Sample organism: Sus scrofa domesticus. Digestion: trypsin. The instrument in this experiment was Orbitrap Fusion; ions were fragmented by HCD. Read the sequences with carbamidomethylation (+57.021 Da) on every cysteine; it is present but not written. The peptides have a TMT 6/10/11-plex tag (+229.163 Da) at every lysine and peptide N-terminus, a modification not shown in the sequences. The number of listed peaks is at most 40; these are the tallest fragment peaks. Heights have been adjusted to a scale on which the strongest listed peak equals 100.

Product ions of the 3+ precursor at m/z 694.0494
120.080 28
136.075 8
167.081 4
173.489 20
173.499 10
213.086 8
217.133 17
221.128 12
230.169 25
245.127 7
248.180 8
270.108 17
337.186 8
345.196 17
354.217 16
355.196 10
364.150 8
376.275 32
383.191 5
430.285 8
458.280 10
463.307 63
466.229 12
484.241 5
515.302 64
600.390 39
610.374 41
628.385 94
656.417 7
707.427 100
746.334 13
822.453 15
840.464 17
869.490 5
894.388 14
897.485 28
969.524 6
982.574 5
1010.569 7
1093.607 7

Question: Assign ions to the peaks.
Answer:
y1 +K: 376.275
y2 +S: 463.307
y3 +F: 610.374
y4 +P: 707.427
y4++: 354.217
y5 +D: 822.453
y6 +F: 969.524
b1 +D: 345.196
b2 +I: 458.280
b3 +G: 515.302
b4 +L: 628.385
b6 +PN(+0.98): 840.464
b7 +G: 897.485
b8 +L: 1010.569
b9-H2O: 1093.607
a2: 430.285
a4: 600.390
a7: 869.490
a8: 982.574
int. PN(+0.98): 213.086
int. PF-CO: 217.133
int. PF: 245.127
int. PN(+0.98)G: 270.108
int. TFD: 364.150
int. GLPN(+0.98): 383.191
int. PN(+0.98)GLT: 484.241
imm F: 120.080
whole tag: 230.169

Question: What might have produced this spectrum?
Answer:
1. DIGLPN(+0.98)GLTFDPFSK: high, 98%